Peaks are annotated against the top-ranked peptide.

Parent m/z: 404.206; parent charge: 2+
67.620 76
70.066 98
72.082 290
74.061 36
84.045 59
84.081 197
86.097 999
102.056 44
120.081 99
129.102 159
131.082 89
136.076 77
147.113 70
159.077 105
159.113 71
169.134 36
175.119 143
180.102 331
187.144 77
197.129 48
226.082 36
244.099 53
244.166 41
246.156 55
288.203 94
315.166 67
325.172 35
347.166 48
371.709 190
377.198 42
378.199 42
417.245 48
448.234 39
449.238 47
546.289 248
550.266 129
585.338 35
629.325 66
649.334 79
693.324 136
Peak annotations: 175.12 is y(1); 288.20 is y(2); 550.27 is y(4); 649.33 is y(5); 325.17 is y(5)^2+; 159.08 is b(2); 585.34 is y(5)-CH4SO; 131.08 is a(2); 72.08 is imm. V; 86.10 is imm. L/I
Candidates, best first:
1) ASVDM(+15.99)LR (fairly confident)
Mods: oxidation on M5; Cleavages seen: 4 of 6; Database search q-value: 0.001; Order taken from the database: A1-S2, D4-M5

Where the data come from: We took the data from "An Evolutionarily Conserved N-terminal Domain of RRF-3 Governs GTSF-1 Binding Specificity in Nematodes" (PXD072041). Organisms in this study: Caenorhabditis briggsae and Pristionchus pacificus. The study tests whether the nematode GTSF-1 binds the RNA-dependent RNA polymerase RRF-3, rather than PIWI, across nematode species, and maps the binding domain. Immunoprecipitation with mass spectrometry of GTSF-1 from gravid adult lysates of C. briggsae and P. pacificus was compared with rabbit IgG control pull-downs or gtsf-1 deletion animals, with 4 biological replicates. Recorded for this sample: material: whole animals (gravid adults); genotype: wild type; treatment: IgG control (rabbit IgG); time: adult; extract: immunoprecipitation. enzyme=trypsin. These are HCD spectra acquired on Q Exactive Plus.